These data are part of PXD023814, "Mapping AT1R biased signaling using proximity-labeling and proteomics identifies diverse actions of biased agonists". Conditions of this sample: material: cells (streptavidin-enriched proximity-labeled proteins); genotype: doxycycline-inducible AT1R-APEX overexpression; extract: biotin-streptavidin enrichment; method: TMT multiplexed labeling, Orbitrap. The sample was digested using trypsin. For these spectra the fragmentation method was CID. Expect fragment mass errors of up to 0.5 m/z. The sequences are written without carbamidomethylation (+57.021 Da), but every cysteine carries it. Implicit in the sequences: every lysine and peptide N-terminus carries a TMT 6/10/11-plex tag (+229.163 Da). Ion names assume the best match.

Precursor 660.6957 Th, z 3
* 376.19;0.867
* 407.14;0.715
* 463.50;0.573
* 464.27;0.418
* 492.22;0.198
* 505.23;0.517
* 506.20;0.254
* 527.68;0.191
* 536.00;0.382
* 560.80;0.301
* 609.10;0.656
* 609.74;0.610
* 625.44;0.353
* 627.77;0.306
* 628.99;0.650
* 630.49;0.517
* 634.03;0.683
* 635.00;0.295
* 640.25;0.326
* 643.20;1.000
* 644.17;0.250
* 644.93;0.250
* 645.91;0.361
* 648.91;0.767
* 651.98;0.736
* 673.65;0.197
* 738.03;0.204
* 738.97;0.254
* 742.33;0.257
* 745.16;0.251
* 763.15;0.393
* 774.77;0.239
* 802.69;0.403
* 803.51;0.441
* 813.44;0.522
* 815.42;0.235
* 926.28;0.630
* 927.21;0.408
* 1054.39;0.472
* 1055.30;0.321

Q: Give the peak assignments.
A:
m/z 376.19: y1 +K
m/z 505.23: y2 +E
m/z 634.03: y3 +E
m/z 763.15: y4 +E
m/z 926.28: y5 +Y
m/z 742.33: b5
m/z 813.44: b6 +A
m/z 407.14: b6^2
m/z 609.10: b9^2 +LQY
m/z 673.65: b10^2 +E
m/z 738.03: b11^2 +E
m/z 802.69: b12^2 +E
m/z 745.16: y4-18
m/z 463.50: b7^2 or y5^2
m/z 527.68: y6^2 or b8^2
m/z 1054.39: y6 or b8
m/z 635.00: y3 M+1
m/z 927.21: y5 M+1

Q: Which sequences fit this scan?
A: EAQLAALQYEEEK
Confidence: near certain

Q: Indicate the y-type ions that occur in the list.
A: y1, y2, y3, y4 and y5.

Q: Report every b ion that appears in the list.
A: b5, b6, b9, b10, b11 and b12.